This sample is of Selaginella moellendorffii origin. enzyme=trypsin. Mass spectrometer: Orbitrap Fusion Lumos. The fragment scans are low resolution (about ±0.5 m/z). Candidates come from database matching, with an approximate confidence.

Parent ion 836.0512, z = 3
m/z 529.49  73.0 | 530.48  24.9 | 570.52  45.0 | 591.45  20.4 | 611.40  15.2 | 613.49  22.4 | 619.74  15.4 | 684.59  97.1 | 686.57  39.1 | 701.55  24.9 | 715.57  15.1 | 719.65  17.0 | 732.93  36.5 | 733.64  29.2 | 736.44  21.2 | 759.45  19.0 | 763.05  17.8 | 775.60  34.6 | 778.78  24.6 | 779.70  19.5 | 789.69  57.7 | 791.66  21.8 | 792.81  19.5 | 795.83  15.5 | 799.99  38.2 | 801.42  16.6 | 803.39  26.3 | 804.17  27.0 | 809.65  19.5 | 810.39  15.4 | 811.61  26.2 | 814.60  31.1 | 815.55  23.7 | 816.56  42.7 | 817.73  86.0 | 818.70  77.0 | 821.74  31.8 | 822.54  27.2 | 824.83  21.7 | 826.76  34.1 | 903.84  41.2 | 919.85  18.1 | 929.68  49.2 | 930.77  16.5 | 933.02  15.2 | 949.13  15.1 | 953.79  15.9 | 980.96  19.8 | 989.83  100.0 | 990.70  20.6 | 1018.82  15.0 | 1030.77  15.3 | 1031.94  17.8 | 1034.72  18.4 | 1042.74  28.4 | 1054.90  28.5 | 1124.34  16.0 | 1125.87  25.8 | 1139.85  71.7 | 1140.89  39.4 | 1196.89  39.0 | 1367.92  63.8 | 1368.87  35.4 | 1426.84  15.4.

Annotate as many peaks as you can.
529.49,y5
530.48,y5 M+1
570.52,y11++
591.45,b10++
684.59,b12++
701.55,y7
732.93,b13++
789.69,b14++
816.56,y8
903.84,b16++
929.68,y9
930.77,y9 M+1
989.83,b18++
1034.72,y19++
1042.74,y10
1124.34,b21++
1139.85,y11
1140.89,y11 M+1
1367.92,b12
1368.87,b12 M+1

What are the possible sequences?
DGHEITFHEDGEPIIDGDPGDLK
Reliability: 99%

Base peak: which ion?
The signal at m/z 989.83 corresponds to b18++, namely the first 18 residues (DGHEITFHEDGEPIIDGD), charge 2+.

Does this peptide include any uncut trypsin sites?
Zero missed sites.

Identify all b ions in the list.
b10, b12, b13, b14, b16, b18 and b21.